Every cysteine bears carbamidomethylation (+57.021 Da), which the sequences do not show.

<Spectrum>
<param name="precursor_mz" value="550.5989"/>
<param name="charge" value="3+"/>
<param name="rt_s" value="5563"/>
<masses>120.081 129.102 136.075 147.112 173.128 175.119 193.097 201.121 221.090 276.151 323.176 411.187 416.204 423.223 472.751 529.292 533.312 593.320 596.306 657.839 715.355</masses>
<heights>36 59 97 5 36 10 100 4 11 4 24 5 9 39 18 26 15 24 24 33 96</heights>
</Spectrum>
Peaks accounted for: 193.097 (a2), 136.075 (Imm-Y), 715.355 (y12^2), 657.839 (y11^2), 529.292 (y9^2), 323.176 (y5^2), 593.320 (y10^2), 472.751 (y8^2), 221.090 (b2), 175.119 (y1), 416.204 (y7^2)
Best hit: GYDEQLLADQGRER (confidence 99%)
Modified residues: none | Elemental formula: C68H108N22O26 | Precursor mass error: -3.4 ppm | Bond coverage: 8 of 13 | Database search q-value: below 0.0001 | Protein match: Glycosyltransferase (PP_4940, Q88D87) | Taxon: Pseudomonas putida | Order not shown by the fragments: G1-Y2, A8-D9, Q10-E13

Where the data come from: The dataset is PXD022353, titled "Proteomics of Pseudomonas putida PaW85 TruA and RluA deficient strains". The biological source of the sample is Pseudomonas putida KT2440. Proteins were cut into peptides with trypsin. Run on LTQ Orbitrap XL.